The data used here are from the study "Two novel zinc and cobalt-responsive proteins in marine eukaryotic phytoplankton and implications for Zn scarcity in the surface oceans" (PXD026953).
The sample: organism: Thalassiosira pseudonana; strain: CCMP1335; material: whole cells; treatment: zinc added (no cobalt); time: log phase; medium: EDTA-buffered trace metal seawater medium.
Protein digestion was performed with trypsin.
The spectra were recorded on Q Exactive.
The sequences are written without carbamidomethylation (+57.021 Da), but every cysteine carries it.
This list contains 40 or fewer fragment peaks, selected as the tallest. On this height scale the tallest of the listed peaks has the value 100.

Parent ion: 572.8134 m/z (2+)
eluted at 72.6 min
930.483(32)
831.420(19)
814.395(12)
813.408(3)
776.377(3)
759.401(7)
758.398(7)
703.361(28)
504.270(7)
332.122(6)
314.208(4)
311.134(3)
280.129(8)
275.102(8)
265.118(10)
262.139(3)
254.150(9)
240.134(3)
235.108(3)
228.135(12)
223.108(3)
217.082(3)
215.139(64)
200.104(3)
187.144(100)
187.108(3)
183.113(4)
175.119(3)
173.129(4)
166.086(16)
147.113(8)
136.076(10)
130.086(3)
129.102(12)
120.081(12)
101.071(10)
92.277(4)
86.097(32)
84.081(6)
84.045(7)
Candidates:
#1 TLVQAQELDK (99%)
PTMs: none
Precursor mass error: -1.1 ppm
Bond coverage: 6 of 9
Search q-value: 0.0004
Protein: Adenylate kinase active site lid domain-containing protein (THAPSDRAFT_31809, B8BTZ3)
Precursor neutral mass: 1143.612 Da
Marked peaks: 147.113 (y1) | 262.139 (y2) | 504.270 (y4) | 703.361 (y6) | 831.420 (y7) | 930.483 (y8) | 215.139 (b2) | 314.208 (b3) | 129.102 (y1-H2O) | 130.086 (y1-NH3) | 813.408 (y7-H2O) | 814.395 (y7-NH3) | 187.144 (a2) | 200.104 (internal QA) | 228.135 (internal VQ) | 84.045 (Imm-E-H2O) | 84.081 (Imm-K-NH3) | 86.097 (Imm-L/I) | 101.071 (Imm-Q)